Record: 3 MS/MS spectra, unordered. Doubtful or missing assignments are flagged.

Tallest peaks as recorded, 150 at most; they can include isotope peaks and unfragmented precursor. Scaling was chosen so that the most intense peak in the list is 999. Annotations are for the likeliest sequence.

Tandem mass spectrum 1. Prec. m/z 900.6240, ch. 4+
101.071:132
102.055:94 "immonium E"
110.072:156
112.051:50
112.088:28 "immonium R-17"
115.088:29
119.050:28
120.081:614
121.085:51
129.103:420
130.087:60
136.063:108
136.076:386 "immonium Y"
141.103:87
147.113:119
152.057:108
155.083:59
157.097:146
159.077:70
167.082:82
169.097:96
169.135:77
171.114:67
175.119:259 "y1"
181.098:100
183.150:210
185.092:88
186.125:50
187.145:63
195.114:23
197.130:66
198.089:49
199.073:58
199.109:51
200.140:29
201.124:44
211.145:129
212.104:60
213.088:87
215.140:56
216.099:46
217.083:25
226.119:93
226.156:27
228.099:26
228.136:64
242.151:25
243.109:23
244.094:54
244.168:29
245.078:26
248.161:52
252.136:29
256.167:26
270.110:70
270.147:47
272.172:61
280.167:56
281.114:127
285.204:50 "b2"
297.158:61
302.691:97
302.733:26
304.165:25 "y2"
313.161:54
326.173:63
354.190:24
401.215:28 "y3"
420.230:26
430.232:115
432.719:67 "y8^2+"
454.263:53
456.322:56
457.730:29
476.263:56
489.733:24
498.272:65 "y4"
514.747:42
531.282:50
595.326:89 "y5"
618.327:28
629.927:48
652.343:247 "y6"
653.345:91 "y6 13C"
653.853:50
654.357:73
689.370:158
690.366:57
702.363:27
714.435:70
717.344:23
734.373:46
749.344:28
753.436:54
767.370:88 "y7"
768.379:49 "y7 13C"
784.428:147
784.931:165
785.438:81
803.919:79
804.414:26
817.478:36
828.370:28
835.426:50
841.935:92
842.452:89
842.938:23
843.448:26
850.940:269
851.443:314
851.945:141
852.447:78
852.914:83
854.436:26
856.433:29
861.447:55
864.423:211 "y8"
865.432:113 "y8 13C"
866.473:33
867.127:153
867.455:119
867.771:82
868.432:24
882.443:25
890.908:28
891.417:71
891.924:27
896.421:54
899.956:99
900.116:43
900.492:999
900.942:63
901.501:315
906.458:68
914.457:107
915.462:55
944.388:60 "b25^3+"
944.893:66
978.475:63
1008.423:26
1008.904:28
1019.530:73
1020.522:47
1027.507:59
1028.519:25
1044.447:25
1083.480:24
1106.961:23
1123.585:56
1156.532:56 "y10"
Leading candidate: RKPTSADS[Phospho]EDEDEDDDDGGLTIEYPDGPPPER isolated at M+2 (prob. 0.30); RKPTS[Phospho]ADSEDEDEDDDDGGLTIEYPDGPPPER isolated at M+2 (prob. 0.25); RKPT[Phospho]SADSEDEDEDDDDGGLTIEYPDGPPPER isolated at M+2 (prob. 0.15); RKPTSADSEDEDEDDDDGGLT[Phospho]IEYPDGPPPER isolated at M+2 (prob. 0.10)
Localization is not certain.
Source protein: Transcription elongation factor Eaf N-terminal domain-containing protein (NCU02033, Q7SF38)

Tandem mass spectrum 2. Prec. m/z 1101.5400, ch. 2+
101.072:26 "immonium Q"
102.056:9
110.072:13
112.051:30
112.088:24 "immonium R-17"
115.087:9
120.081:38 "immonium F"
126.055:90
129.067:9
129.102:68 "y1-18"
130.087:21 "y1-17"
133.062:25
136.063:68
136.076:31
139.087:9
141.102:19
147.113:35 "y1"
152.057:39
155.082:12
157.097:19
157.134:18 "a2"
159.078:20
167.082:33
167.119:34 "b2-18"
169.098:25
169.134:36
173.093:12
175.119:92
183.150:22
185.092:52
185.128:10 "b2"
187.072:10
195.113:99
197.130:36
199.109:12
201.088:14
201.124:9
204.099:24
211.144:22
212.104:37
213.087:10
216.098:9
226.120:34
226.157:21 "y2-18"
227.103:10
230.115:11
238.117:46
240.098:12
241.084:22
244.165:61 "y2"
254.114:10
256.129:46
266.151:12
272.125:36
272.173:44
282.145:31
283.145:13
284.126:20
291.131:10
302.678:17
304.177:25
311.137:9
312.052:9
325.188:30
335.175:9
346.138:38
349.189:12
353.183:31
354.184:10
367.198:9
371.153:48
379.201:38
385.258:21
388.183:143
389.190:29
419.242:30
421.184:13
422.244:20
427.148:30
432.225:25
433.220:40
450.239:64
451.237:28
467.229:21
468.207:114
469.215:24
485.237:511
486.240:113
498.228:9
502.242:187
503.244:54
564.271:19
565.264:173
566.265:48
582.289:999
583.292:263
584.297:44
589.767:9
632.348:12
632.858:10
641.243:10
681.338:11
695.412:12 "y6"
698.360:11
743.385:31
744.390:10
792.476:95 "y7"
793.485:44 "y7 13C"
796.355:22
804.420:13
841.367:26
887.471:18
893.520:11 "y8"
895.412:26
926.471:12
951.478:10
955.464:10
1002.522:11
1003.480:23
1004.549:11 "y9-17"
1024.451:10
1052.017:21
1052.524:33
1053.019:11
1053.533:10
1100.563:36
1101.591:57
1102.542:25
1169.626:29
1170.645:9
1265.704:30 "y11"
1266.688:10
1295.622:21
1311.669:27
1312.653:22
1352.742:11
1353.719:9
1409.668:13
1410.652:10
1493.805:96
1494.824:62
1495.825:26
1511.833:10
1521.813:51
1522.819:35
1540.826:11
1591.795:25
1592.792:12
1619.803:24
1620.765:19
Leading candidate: AISSPNAQS[Phospho]PFQTPPPTRPK isolated at M+1 (prob. 0.25); AISS[Phospho]PNAQSPFQTPPPTRPK isolated at M+1 (prob. 0.15); AIS[Phospho]SPNAQSPFQTPPPTRPK isolated at M+1 (prob. 0.05)
Localization is not certain.

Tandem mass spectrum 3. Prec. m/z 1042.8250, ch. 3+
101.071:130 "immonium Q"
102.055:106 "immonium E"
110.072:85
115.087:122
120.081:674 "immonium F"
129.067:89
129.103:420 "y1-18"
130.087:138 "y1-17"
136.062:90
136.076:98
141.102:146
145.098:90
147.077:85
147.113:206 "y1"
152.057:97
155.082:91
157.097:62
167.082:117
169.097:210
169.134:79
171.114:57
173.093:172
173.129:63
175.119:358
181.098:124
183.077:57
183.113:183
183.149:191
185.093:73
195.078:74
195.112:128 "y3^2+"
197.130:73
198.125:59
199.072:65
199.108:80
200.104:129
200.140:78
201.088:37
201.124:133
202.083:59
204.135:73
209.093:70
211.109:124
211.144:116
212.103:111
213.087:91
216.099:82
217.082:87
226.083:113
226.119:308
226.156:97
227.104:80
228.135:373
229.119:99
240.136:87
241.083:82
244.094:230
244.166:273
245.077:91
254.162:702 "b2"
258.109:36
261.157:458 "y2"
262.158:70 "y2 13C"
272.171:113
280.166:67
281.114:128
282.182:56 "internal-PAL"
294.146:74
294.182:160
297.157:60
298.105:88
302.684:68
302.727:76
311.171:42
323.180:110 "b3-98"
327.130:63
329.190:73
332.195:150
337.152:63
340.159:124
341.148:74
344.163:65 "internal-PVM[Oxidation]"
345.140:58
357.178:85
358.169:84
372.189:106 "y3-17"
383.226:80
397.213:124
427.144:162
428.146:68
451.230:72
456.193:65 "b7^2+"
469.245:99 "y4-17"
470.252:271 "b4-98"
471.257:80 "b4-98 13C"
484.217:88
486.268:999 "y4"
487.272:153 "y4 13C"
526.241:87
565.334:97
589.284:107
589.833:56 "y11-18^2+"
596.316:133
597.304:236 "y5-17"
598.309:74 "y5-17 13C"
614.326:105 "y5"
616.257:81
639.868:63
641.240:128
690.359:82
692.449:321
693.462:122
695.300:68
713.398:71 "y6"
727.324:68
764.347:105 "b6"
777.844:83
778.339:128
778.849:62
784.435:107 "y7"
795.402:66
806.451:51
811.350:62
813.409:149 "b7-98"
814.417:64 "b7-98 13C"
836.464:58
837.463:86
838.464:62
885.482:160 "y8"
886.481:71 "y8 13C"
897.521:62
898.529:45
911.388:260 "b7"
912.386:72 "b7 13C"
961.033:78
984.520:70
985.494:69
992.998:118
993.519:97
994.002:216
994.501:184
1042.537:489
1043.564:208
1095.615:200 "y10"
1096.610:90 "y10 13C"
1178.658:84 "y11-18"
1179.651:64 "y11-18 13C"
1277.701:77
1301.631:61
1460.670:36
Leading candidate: RPS[Phospho]FPVM[Oxidation]PALDEN[Deamidated]S[Phospho]IVTPLTAVQPQNK (prob. 0.55); RPS[Phospho]FPVM[Oxidation]PALDENSIVT[Phospho]PLTAVQPQNK isolated at M+1 (prob. 0.25); RPS[Phospho]FPVM[Oxidation]PALDENS[Phospho]IVTPLTAVQPQNK isolated at M+1 (prob. 0.05)
Source protein: SAM and PH domain-containing protein (ham-9, Q7S041)

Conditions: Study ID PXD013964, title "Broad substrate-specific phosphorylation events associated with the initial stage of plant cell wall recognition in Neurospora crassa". The sample was sourced from Neurospora crassa. The study asks how Neurospora crassa changes protein phosphorylation in the first minutes after sensing plant cell wall-related sugars. Sucrose-grown wild-type mycelium was starved briefly, then shifted for 2 min to D-galacturonic acid plus L-rhamnose, D-glucose, D-xylose, cellobiose or glucomannodextrins, or kept for 1 h without carbon, with 4 biological replicates. Global proteome and IMAC-enriched phosphoproteome were measured label-free. enzyme=trypsin. Which instrument? Q Exactive.